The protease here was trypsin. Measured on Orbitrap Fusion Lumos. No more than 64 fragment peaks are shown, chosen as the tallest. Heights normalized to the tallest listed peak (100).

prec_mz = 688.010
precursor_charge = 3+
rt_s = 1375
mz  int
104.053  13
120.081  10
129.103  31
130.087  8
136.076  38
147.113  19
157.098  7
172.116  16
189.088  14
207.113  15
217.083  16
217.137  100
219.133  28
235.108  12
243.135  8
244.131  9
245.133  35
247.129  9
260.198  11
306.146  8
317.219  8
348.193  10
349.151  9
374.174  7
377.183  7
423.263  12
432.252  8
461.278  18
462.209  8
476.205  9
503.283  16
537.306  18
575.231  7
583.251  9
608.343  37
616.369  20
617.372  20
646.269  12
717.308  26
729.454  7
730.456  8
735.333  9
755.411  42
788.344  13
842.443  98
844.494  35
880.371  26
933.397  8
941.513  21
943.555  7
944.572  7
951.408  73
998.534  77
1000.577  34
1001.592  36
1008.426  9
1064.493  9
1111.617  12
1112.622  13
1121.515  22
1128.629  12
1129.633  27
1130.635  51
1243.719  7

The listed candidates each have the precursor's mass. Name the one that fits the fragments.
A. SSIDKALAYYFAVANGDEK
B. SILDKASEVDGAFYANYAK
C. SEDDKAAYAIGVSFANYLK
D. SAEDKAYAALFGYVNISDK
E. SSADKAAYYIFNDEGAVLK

Final answer: C, SEDDKAAYAIGVSFANYLK. In terms of matched b and y ions, the counts are 1 for A, 1 for B, 19 for C, 1 for D and 4 for E.

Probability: 99%
Peak assignments:
120.08: imm(F)
129.10: y1-H2O
130.09: y1-NH3
136.08: imm(Y)
147.11: y1
157.10: int. GV
189.09: a2
207.11: int. AY-CO
217.08: b2
235.11: int. AY
244.13: int. DK
260.20: y2
306.15: int. AAY
348.19: int. YAI
349.15: int. ANY
377.18: int. AAYA
423.26: y3
476.21: b9²⁺
537.31: y4
575.23: b5
608.34: y5
646.27: b6
717.31: b7
755.41: y6
842.44: y7
880.37: b8
933.40: b9-H2O
941.51: y8
951.41: b9
998.53: y9
1064.49: b10
1111.62: y10
1112.62: y10 iso1
1121.52: b11
Likely also present: MLEGVNILADAVK (2+, m/z 686.88): b2 245.13, y3 317.22, b3 374.17, y5 503.28, y6 616.37, y7 729.45, y11 1128.63